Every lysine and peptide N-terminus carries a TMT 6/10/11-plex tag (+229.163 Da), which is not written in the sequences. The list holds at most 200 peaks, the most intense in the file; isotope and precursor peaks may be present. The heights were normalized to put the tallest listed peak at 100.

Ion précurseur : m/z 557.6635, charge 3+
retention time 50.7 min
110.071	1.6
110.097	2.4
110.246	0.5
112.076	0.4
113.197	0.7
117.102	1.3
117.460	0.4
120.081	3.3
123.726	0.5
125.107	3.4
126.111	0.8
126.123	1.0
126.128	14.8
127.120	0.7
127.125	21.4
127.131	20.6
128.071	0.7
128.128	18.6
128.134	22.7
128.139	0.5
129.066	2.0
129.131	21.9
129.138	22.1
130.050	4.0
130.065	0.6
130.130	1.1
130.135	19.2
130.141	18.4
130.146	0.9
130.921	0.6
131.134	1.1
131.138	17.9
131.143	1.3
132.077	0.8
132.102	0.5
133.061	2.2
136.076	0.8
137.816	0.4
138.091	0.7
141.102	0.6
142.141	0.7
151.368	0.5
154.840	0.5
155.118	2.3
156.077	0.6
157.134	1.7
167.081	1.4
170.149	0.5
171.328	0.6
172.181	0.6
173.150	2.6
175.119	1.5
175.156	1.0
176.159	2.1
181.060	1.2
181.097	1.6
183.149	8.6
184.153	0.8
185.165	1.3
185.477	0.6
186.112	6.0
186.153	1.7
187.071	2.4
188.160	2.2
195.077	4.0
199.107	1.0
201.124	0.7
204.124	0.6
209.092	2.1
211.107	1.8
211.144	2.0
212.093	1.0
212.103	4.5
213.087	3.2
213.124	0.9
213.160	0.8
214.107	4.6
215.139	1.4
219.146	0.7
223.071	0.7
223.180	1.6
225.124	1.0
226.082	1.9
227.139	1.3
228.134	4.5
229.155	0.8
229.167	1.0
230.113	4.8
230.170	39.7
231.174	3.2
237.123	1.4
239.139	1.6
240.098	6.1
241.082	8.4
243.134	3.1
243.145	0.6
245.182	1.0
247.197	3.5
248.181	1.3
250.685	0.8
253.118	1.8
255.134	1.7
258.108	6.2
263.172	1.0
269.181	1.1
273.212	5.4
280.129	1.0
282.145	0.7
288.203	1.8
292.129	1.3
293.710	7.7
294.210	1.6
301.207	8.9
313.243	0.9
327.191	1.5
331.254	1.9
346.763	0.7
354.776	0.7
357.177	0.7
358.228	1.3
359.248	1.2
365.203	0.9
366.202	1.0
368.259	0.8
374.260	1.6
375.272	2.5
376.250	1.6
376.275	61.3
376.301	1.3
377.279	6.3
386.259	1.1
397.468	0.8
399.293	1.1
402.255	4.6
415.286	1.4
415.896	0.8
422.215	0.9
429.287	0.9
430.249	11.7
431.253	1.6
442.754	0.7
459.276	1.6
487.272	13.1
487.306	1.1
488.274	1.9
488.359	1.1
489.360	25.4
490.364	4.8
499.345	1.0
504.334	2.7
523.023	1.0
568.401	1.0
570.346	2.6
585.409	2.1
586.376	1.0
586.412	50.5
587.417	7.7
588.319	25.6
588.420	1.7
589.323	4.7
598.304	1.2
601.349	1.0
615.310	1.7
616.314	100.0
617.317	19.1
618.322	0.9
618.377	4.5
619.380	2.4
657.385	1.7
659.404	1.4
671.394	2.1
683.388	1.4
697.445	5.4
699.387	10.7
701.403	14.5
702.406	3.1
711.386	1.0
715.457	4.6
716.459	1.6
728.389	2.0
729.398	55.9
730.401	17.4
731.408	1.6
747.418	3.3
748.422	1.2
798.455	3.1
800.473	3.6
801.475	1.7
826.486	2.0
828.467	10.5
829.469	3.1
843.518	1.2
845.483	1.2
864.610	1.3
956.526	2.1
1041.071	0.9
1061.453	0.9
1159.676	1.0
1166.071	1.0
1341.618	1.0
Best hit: AEGELVQEPLK (confident)
Formula: C69[13C]8H129N15[15N]2O23; Calculated monoisotopic mass: 1669.9656 Da; Error: +1.8 ppm; Bond coverage: 10 of 10; Neutral mass: 1669.969 Da; Order not fixed by the main ion series: none
Peak identities:
reporter ion: 126.123
reporter ion: 126.128
reporter ion: 127.120
reporter ion: 127.125
reporter ion: 127.131
reporter ion: 128.128
reporter ion: 128.134
reporter ion: 128.139
reporter ion: 129.131
reporter ion: 129.138
reporter ion: 130.130
reporter ion: 130.135
reporter ion: 130.141
reporter ion: 130.146
reporter ion: 131.134
reporter ion: 131.138
reporter ion: 131.143
int(PL-CO): 183.149
int(PL-CO) isotope: 184.153
int(LV-CO): 185.165
int(EG): 187.071
int(PL): 211.144
int(LV): 213.160
int(EL-CO): 215.139
int(EL-H2O): 225.124
int(VQ): 228.134
int(QE-CO): 230.113
intact tag: 230.170
intact tag isotope: 231.174
int(QE-H2O): 240.098
int(EL): 243.134
y2^2+: 245.182
int(QE): 258.108
a1: 273.212
y3^2+: 293.710
y3^2+ isotope: 294.210
b1: 301.207
int(VQE): 357.177
y4^2+: 358.228
y1-NH3: 359.248
y1: 376.275
y1 isotope: 377.279
a2: 402.255
b2: 430.249
b2 isotope: 431.253
a3: 459.276
b3: 487.272
b3 isotope: 488.274
y2: 489.360
y2 isotope: 490.364
y3-H2O: 568.401
y3: 586.412
y3 isotope: 587.417
a4: 588.319
y3 2nd isotope: 588.420
a4 isotope: 589.323
b4-H2O: 598.304
b4: 616.314
b4 isotope: 617.317
b4 2nd isotope: 618.322
y4-H2O: 697.445
a5: 701.403
a5 isotope: 702.406
b5-H2O: 711.386
y4: 715.457
y4 isotope: 716.459
b5: 729.398
b5 isotope: 730.401
b5 2nd isotope: 731.408
a6: 800.473
a6 isotope: 801.475
y5-NH3: 826.486
b6: 828.467
b6 isotope: 829.469
y5: 843.518
b7: 956.526

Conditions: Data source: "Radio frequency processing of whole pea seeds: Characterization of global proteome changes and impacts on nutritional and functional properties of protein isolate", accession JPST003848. Material from Lathyrus oleraceus subsp. oleraceus was analysed. Conditions of this sample: material: seed protein isolate. Proteolysis was carried out with trypsin. Setup: Q Exactive, HCD.